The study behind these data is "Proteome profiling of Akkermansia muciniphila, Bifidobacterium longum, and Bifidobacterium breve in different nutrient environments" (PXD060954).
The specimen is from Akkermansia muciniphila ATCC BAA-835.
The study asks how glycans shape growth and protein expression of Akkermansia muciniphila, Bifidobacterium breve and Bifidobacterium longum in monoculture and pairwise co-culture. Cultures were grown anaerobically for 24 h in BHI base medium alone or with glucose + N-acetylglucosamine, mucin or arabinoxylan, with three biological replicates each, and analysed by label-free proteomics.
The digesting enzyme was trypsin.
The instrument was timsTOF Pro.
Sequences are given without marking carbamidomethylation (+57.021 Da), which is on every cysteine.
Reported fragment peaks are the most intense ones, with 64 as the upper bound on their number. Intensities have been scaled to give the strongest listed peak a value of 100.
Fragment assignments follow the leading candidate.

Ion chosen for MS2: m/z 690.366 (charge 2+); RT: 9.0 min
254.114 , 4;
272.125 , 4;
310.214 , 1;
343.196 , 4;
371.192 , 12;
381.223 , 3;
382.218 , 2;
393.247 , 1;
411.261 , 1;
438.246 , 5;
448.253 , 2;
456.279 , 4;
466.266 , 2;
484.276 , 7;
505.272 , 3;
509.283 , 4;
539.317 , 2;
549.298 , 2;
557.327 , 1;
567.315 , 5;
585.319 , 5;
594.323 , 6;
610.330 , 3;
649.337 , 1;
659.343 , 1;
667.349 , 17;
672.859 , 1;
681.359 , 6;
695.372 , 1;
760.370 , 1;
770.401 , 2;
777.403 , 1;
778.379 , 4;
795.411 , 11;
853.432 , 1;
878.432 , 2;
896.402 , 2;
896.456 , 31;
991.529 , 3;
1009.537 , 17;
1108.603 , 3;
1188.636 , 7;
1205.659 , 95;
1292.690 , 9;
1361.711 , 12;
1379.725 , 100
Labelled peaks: 381.22 [y3 +PHK] | 438.25 [y4 +G] | 509.28 [y5 +A] | 610.33 [y6 +T] | 667.35 [y7 +G] | 795.41 [y8 +Q] | 896.46 [y9 +T] | 1009.54 [y10 +L] | 505.27 [y10^2] | 1108.60 [y11 +V] | 1205.66 [y12 +P] | 1292.69 [y13 +S] | 272.13 [b3 +SSP] | 371.19 [b4 +V] | 484.28 [b5 +L] | 585.32 [b6 +T] | 770.40 [b8 +QG] | 649.34 [y7-H2O] | 777.40 [y8-H2O] | 778.38 [y8-NH3] | 878.43 [y9-H2O] | 991.53 [y10-H2O] | 1188.64 [y12-NH3] | 594.32 [y12-H2O^2] | 254.11 [b3-H2O] | 466.27 [b5-H2O] | 567.32 [b6-H2O] | 695.37 [b7-H2O] | 853.43 [b9-H2O] | 343.20 [a4] | 456.28 [a5] | 557.33 [a6] | 681.36 [precursor-H2O^2] | 1379.73 [precursor] | 310.21 [internal-PVL] | 411.26 [internal-PVLT] | 539.32 [internal-PVLTQ]
Shortlist: {"SSPVLTQGTAGPHK": "99%"}
From protein: Cysteine synthase (Amuc_2014, B2UP53)
Species: Akkermansia muciniphila
Measured neutral mass: 1378.717 Da
Termini: one end was not made by the enzyme
Residues the ladder does not order: P12-K14